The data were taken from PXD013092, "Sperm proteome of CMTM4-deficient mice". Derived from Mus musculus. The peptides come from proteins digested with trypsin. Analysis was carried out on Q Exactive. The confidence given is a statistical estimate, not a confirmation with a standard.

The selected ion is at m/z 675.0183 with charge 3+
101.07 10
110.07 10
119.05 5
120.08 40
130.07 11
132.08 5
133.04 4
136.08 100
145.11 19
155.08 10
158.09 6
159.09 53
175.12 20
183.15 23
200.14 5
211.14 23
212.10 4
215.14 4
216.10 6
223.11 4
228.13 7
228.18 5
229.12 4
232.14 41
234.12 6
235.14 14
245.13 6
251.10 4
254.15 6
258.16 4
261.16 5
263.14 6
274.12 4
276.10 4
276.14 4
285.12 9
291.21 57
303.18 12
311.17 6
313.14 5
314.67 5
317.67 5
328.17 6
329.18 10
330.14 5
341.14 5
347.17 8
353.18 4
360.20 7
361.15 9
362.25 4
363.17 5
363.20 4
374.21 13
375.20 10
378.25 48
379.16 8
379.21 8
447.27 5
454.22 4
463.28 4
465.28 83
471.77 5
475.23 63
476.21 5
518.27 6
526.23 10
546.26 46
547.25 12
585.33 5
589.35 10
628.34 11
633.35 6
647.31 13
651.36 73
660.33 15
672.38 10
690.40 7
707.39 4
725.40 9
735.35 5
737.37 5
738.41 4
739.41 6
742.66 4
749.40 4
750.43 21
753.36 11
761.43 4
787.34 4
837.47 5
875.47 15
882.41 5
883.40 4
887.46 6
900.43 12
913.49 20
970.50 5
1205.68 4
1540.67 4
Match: YSQFINFPIYVWSSK(itraq4) - 99%
Modified residues: an iTRAQ 4-plex tag on K15
Formula: C97[13C]3H139N20[15N]O24
Error: -2.1 ppm
Intensity explained: 58%
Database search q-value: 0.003
Observed mass: 2022.033 Da
Order taken from the database: Y1-S2, I5-N6, P8-I9
Fragment matches: 136.08 immonium Y; 465.28 y3+; 651.36 y4+; 291.21 y1+; 159.09 immonium W; 378.25 y2+; 120.08 immonium F; 211.14 internal PI; 183.15 internal PI-CO; 750.43 y5+; 913.49 y6+; 145.11 cleaved tag; 235.14 internal YV-CO; 374.21 internal PIY; 900.43 b7+; 753.36 b6+; 375.20 internal FIN; 526.23 b4+; 101.07 immonium Q; 361.15 b3-H2O+; 379.16 b3+; 228.13 internal IN; 216.10 internal SQ; 633.35 y4-H2O+; 263.14 internal YV; 245.13 internal FP; 447.27 y3-H2O+; 261.16 internal FI; 363.17 internal SQF; 882.41 b7-H2O+; 317.67 y4-NH3++; 200.14 internal IN-CO; 735.35 b6-H2O+; 276.14 internal QF; 274.12 internal WS; 883.40 b7-NH3+; 251.10 b2+; 223.11 a2+